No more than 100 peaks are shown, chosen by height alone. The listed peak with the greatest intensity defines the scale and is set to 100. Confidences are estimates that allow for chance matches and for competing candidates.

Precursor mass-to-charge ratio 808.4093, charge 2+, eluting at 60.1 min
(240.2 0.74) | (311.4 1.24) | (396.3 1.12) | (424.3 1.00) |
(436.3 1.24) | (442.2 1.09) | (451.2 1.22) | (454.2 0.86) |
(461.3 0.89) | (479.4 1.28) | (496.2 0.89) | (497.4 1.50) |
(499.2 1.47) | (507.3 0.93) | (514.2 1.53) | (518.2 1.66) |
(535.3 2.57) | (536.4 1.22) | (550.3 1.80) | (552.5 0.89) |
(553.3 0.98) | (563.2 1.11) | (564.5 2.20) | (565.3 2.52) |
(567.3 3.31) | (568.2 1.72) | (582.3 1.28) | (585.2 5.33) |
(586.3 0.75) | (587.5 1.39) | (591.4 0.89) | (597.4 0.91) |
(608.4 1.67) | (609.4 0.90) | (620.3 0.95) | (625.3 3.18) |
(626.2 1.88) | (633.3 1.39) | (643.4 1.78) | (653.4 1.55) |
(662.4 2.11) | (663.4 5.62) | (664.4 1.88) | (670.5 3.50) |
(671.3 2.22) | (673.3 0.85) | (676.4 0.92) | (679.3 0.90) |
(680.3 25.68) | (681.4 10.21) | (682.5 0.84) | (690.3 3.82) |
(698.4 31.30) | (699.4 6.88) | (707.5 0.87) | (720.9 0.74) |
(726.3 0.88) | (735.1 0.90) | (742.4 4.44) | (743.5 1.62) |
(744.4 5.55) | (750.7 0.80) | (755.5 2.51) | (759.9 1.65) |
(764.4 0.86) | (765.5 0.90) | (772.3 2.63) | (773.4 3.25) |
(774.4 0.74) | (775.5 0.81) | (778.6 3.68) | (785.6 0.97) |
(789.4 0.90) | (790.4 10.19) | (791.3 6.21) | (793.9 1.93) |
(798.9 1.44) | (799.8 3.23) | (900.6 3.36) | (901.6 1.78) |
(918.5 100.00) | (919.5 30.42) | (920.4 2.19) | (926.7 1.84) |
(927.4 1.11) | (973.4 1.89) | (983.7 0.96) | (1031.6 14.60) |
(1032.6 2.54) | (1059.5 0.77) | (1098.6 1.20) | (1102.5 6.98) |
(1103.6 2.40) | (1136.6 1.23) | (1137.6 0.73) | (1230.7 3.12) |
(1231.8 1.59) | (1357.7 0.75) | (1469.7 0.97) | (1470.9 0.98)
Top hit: GTVQQAIPMGDGSNIK
Conf.: 99%
Modified residues: none | Elemental formula: C67H114N20O24S | Explained intensity: 61% | Bond coverage: 5 of 15 | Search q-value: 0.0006 | From protein: C-terminal processing peptidase (HNR31_002556, A0A7W0BYJ1) | Protein positions: 339-354 | Organism: Thermaerobacillus caldiproteolyticus | Neutral mass: 1614.804 Da | Residues whose order the peaks leave open: G1-Q4, P8-M9, G10-K16
Matched peaks:
| m/z | ion |
|---|---|
| 567.3 | b6-H2O |
| 585.2 | b6 |
| 586.3 | b6 iso1 |
| 670.5 | a7 |
| 680.3 | b7-H2O or y13^2 |
| 690.3 | y7 |
| 698.4 | b7 |
| 699.4 | b7 iso1 |
| 918.5 | y9 |
| 919.5 | y9 iso1 |
| 1031.6 | y10 |
| 1032.6 | y10 iso1 |
| 1102.5 | y11 |
| 1103.6 | y11 iso1 |
| 1230.7 | y12 |
| 1231.8 | y12 iso1 |

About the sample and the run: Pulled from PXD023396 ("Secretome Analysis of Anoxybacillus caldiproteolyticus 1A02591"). Sampled organism(s): Thermaerobacillus caldiproteolyticus. The sample: strain: 1A02591; material: culture supernatant (secretome); medium: casein medium (0.3% casein, 0.2% yeast extract, artificial seawater, pH 7.5); time: 12 h growth at 55°C; extract: TCA/acetone precipitated proteins, trypsin digest; genome: JAEILW000000000. Protease for the digest: trypsin. How were the spectra acquired? On LTQ Orbitrap Elite, using CID. The fragment scans are low resolution (about ±0.5 m/z).